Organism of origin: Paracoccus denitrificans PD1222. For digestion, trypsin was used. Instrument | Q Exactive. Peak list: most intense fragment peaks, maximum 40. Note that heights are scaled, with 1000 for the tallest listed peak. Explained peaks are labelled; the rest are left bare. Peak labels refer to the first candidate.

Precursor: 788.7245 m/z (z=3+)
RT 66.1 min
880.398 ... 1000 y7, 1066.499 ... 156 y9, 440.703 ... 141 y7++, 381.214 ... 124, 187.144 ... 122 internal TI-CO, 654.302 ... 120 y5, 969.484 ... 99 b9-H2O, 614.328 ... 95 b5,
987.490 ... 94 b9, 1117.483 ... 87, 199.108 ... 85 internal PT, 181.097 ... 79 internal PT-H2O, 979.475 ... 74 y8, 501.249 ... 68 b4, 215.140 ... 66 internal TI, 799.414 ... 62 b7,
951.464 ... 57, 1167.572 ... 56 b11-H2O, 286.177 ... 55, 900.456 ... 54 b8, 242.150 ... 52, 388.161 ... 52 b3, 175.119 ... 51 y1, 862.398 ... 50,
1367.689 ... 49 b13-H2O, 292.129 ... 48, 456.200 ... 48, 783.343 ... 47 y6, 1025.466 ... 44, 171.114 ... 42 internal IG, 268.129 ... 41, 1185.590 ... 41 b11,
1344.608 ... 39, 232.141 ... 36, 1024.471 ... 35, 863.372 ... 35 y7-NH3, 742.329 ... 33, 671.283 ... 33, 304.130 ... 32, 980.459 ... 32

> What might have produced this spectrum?
YSHLIGQTSPTISVPEGQMYR
How sure: secure

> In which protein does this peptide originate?
Peptidase inhibitor I78 family protein (Pden_1307, A1B1L8), residues 42 to 62.